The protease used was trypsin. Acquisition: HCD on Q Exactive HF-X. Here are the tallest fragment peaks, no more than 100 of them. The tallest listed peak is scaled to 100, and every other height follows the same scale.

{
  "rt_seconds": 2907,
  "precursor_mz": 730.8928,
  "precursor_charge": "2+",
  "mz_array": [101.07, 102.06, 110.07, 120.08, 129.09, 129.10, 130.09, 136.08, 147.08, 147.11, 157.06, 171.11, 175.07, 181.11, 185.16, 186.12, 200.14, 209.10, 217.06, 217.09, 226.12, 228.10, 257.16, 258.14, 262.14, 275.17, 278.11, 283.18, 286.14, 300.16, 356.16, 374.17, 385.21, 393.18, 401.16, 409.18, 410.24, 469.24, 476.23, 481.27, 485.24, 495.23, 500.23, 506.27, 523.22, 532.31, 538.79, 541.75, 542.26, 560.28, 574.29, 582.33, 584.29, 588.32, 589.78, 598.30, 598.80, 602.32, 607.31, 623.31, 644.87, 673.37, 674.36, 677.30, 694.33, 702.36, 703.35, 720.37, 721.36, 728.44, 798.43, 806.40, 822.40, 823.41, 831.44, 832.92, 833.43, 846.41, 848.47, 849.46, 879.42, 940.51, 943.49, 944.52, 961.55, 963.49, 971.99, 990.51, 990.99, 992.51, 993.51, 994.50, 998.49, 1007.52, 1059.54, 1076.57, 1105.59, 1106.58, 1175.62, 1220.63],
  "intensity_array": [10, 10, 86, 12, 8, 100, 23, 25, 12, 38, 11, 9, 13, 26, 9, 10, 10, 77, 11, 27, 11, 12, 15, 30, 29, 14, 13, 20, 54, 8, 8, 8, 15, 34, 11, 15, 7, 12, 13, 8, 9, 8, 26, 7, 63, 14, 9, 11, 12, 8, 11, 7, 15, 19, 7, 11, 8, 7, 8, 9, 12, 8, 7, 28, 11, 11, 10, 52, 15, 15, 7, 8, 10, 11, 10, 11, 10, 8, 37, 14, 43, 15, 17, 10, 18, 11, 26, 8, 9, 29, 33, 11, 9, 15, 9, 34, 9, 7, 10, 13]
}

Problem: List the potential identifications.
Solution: GDIVDIKGMGTVQK - very high, 99%

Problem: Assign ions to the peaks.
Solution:
* 147.11 = y1
* 275.17 = y2
* 532.31 = y5
* 720.37 = y7
* 848.47 = y8
* 961.55 = y9
* 1076.57 = y10
* 538.79 = y10^2
* 588.32 = y11^2
* 644.87 = y12^2
* 286.14 = b3
* 385.21 = b4
* 500.23 = b5
* 798.43 = b8
* 129.10 = y1-H2O
* 130.09 = y1-NH3
* 257.16 = y2-H2O
* 702.36 = y7-H2O
* 831.44 = y8-NH3
* 944.52 = y9-NH3
* 1059.54 = y10-NH3
* 485.24 = b10-NH3^2
* 258.14 = a3
* 101.07 = immonium Q
Apparently also in the isolation window: HAAENPGKYNILGTNTIMDK [z=3] - b2 209.10, y2 262.14, y3 393.18, b4 409.18, y4 506.27, b5 523.22, y5 607.31, b7 677.30, y7 822.40, y8 879.42, y9 992.51, y10 1105.59